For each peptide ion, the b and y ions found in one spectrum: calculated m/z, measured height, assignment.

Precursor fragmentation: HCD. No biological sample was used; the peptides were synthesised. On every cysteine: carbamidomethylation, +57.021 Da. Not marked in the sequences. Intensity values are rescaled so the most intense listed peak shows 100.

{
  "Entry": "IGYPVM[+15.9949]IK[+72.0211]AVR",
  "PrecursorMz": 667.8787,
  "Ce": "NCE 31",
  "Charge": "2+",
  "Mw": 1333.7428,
  "msms": [[1221.666,9,"y10"],[1001.581,50,"y8"],[990.533,1,"b8"],[904.528,16,"y7"],[805.460,25,"y6"],[658.425,19,"y5"],[582.826,29,"y9++"],[545.341,21,"y4"],[501.294,100,"y8++"],[452.768,4,"y7++"],[431.229,6,"b4"],[345.224,15,"y3"],[334.176,3,"b3"],[274.187,2,"y2"],[175.119,28,"y1"],[171.113,10,"b2"]]
}

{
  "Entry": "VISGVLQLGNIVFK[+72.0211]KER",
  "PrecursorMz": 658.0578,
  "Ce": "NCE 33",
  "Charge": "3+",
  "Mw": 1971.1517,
  "msms": [[1403.801,25,"y11"],[1275.742,62,"y10"],[1162.658,100,"y9"],[1105.636,16,"y8"],[991.594,24,"y7"],[880.507,73,"y15++"],[878.509,59,"y6"],[836.991,17,"y14++"],[779.441,45,"y5"],[758.946,46,"y12++"],[702.404,17,"y11++"],[638.375,37,"y10++"],[357.213,53,"b4"],[304.162,12,"y2"],[213.160,67,"b2"],[175.119,87,"y1"]]
}

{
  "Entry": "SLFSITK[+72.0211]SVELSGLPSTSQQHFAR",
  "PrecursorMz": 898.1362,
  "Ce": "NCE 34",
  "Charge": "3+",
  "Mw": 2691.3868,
  "msms": [[1657.829,6,"y15"],[1528.787,5,"y14"],[1415.703,15,"y13"],[1328.671,9,"y12"],[1158.565,100,"y10"],[1061.512,8,"y9"],[974.480,4,"y8"],[873.433,6,"y7"],[579.786,30,"y10++"],[530.283,6,"y4"],[435.224,5,"b4"],[393.224,5,"y3"],[348.192,10,"b3"],[246.156,3,"y2"],[201.123,29,"b2"],[175.119,17,"y1"]]
}

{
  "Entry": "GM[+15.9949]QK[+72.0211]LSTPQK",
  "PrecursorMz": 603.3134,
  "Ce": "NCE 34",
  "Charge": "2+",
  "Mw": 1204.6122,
  "msms": [[1001.563,32,"y8"],[873.504,31,"y7"],[834.403,1,"b7"],[733.355,1,"b6"],[673.388,53,"y6"],[646.323,5,"b5"],[574.803,1,"y9++"],[560.304,43,"y5"],[533.239,16,"b4"],[501.285,7,"y8++"],[473.272,24,"y4"],[372.224,100,"y3"],[333.123,15,"b3"],[275.171,6,"y2"],[205.064,23,"b2"],[147.113,14,"y1"]]
}

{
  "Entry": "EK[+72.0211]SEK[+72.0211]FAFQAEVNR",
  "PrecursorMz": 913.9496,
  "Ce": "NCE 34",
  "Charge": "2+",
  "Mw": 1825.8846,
  "msms": [[1497.733,61,"y12"],[1410.701,20,"y11"],[1281.659,42,"y10"],[1081.542,100,"y9"],[964.462,3,"b7"],[934.474,93,"y8"],[863.437,62,"y7"],[749.370,4,"y12++"],[746.357,2,"b5"],[716.369,35,"y6"],[588.310,37,"y5"],[546.241,7,"b4"],[517.273,18,"y4"],[417.198,38,"b3"],[388.230,25,"y3"],[330.166,35,"b2"],[289.162,18,"y2"],[175.119,32,"y1"]]
}

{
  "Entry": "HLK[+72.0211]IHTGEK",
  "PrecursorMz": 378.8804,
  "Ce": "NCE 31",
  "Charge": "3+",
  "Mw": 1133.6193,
  "msms": [[884.484,9,"y7"],[701.409,17,"b5"],[684.367,7,"y6"],[571.283,9,"y5"],[564.350,28,"b4"],[499.287,49,"y8++"],[494.764,100,"b8++"],[451.266,45,"b3"],[442.745,43,"y7++"],[434.225,59,"y4"],[430.243,53,"b7++"],[401.732,19,"b6++"],[351.208,49,"b5++"],[342.687,10,"y6++"],[333.177,42,"y3"],[286.145,13,"y5++"],[282.679,4,"b4++"],[276.155,33,"y2"],[251.150,89,"b2"],[147.113,84,"y1"]]
}

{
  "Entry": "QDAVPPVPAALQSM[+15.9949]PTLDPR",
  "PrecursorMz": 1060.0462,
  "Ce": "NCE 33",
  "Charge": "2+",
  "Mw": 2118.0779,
  "msms": [[1705.894,9,"y16"],[1608.841,2,"y15"],[1412.720,12,"y13"],[1244.630,1,"y11"],[1173.593,1,"y10"],[1060.509,24,"y9"],[932.451,2,"y8"],[853.451,23,"y16++"],[707.372,5,"b7"],[706.864,2,"y13++"],[698.383,3,"y6"],[608.304,2,"b6"],[414.198,6,"b4"],[387.199,1,"y3"],[315.130,38,"b3"],[272.172,100,"y2"],[244.093,15,"b2"],[175.119,9,"y1"]]
}

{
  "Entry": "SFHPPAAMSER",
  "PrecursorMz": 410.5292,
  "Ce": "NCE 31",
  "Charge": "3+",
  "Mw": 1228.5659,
  "msms": [[858.414,3,"y8"],[839.387,1,"b8"],[761.361,2,"y7"],[708.346,100,"b7"],[664.308,8,"y6"],[637.309,38,"b6"],[593.271,55,"y5"],[566.272,4,"b5"],[522.234,59,"y4"],[498.240,5,"y9++"],[469.219,8,"b4"],[429.711,6,"y8++"],[420.197,2,"b8++"],[391.194,89,"y3"],[381.184,12,"y7++"],[372.167,33,"b3"],[354.677,6,"b7++"],[319.158,12,"b6++"],[304.162,16,"y2"],[283.640,7,"b5++"],[261.621,4,"y4++"],[196.100,1,"y3++"],[175.119,84,"y1"]]
}

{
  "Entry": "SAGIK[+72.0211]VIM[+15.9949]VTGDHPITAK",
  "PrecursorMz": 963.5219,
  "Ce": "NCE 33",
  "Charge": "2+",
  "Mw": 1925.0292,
  "msms": [[1597.862,20,"y14"],[1397.746,70,"y13"],[1298.677,86,"y12"],[1185.593,58,"y11"],[1038.558,40,"y10"],[987.554,7,"b9"],[939.489,70,"y9"],[888.486,7,"b8"],[838.442,43,"y8"],[799.435,13,"y14++"],[781.420,6,"y7"],[741.451,12,"b7"],[666.393,66,"y6"],[649.842,8,"y12++"],[628.366,43,"b6"],[529.334,100,"y5"],[529.298,63,"b5"],[432.282,10,"y4"],[329.182,62,"b4"],[319.198,48,"y3"],[218.150,18,"y2"],[216.098,64,"b3"],[159.076,13,"b2"],[147.113,16,"y1"]]
}

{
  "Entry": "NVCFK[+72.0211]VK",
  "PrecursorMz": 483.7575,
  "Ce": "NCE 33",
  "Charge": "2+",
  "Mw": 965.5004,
  "msms": [[820.402,7,"b6"],[593.366,100,"y4"],[446.297,86,"y3"],[246.181,38,"y2"],[214.119,52,"b2"],[147.113,59,"y1"]]
}